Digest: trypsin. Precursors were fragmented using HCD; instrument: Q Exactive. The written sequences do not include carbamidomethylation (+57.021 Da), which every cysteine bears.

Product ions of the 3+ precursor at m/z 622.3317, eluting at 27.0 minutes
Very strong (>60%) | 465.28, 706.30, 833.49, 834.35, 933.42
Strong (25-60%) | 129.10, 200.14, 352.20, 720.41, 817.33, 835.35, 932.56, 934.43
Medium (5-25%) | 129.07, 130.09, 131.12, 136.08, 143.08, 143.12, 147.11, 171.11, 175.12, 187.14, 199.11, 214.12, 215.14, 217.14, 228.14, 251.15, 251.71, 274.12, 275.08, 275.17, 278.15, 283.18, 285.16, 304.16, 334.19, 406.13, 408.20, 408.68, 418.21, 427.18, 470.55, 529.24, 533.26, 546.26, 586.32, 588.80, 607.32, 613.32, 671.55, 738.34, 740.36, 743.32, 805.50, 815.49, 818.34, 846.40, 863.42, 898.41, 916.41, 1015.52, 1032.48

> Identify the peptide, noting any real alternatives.
1) ITHIPTGIVVQCQNER: 0.99

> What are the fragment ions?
{"175.12": "y1+", "304.16": "y2+", "418.21": "y3+", "546.26": "y4+", "706.30": "y5+", "834.35": "y6+", "933.42": "y7+", "1032.48": "y8+", "215.14": "b2+", "352.20": "b3+", "465.28": "b4+", "720.41": "b7+", "833.49": "b8+", "932.56": "b9+", "529.24": "y4-NH3+", "817.33": "y6-NH3+", "408.68": "y6-H2O++", "334.19": "b3-H2O+", "815.49": "b8-H2O+", "187.14": "a2+", "143.12": "internal-GI-CO", "171.11": "internal-GI", "199.11": "internal-PT", "200.14": "internal-VQ-CO", "228.14": "internal-VQ", "251.15": "internal-HI"}

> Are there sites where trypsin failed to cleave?
Count: 0.